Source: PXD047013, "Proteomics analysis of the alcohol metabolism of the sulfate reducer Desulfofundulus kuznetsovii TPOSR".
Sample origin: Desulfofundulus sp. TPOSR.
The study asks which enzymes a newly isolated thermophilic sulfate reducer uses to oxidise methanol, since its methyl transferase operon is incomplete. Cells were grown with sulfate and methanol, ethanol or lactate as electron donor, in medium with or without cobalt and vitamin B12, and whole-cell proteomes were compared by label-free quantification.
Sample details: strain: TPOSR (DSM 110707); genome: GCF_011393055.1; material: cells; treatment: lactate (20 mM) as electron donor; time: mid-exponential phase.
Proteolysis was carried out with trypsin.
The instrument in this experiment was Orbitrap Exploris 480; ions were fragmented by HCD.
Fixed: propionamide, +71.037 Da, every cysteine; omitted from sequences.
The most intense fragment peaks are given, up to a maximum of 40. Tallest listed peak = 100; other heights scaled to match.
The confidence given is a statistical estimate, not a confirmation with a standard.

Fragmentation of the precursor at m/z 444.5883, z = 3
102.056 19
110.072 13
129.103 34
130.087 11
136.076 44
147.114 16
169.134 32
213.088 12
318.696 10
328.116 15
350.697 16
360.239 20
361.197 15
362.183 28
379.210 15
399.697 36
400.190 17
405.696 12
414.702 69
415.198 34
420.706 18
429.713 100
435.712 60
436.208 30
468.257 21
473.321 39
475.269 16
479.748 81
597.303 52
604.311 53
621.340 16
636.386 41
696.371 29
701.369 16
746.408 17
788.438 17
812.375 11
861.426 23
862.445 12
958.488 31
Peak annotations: imm E = 102.056 | y1-H2O = 129.103 | y1-NH3 = 130.087 | imm Y = 136.076 | y1 = 147.114 | y5 2+ = 318.696 | y3 = 360.239 | b4 = 468.257 | y4 = 473.321 | b5 = 597.303 | y5 = 636.386 | b6 = 696.371
Candidates:
1. DRPVEVYLGRK [near certain, 99%]
Mods: none; Theoretical neutral mass: 1330.7357 Da; Matched intensity: 29%; Bond coverage: 6 of 10; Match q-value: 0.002; From protein: Small ribosomal subunit protein uS9 (rpsI, A0A1M6GB14); Location: 32-42; Measured neutral mass: 1330.743 Da; Cleavage: one end was not made by the enzyme